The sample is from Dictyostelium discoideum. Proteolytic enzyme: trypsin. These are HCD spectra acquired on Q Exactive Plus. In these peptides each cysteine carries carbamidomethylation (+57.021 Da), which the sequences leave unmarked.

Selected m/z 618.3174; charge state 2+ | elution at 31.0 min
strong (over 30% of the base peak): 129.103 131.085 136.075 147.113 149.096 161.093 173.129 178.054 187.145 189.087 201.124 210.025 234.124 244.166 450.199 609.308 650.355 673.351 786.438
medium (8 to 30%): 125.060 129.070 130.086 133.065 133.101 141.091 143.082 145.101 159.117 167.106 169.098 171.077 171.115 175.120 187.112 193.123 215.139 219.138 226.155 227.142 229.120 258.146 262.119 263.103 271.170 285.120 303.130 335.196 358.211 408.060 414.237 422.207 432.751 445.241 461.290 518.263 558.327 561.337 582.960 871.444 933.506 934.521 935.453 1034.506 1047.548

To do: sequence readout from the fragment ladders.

The precursor's neutral mass is 1234.620 Da, given m/z 618.3174 and charge 2+.

Beginning at water plus a proton (19.018), read the y ions from the C-terminus:
y1 147.113: +128.095 = K
y2 244.166: +97.053 = P
y3 358.211: +114.045 = N
y4 445.241: +87.030 = S
y5 558.327: +113.086 = L/I
y6 673.351: +115.024 = D
y7 786.438: +113.087 = L/I
y8 933.506: +147.068 = F
y9 1047.548: +114.042 = N
From the last y ion to the whole peptide (MH+): 188.08 = maybe G + M, or S + T; order not shown

With a proton (1.007) as the starting point, the b ladder from the N-terminus reads:
b2 189.087: +188.080 = maybe G + M, or S + T; order not shown
b3 303.130: +114.043 = N
b4 450.199: +147.069 = F

Result: <gap 188.080>NFLDLSNPK, incomplete where a mass is shown. Read L as L or I.

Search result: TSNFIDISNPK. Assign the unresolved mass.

Gap 188.080 -> TS (188.080)
Whole peptide: calculated 1234.619 Da, measured 1234.620.

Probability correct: 0.99
Peaks accounted for: 147.113 y1+, 244.166 y2+, 358.211 y3+, 445.241 y4+, 558.327 y5+, 673.351 y6+, 786.438 y7+, 933.506 y8+, 1047.548 y9+, 189.087 b2+, 303.130 b3+, 450.199 b4+, 129.103 y1-H2O+, 130.086 y1-NH3+, 226.155 y2-H2O+, 227.142 y2-NH3+, 171.077 b2-H2O+, 285.120 b3-H2O+, 161.093 a2+, 422.207 a4+, 609.308 prec-H2O++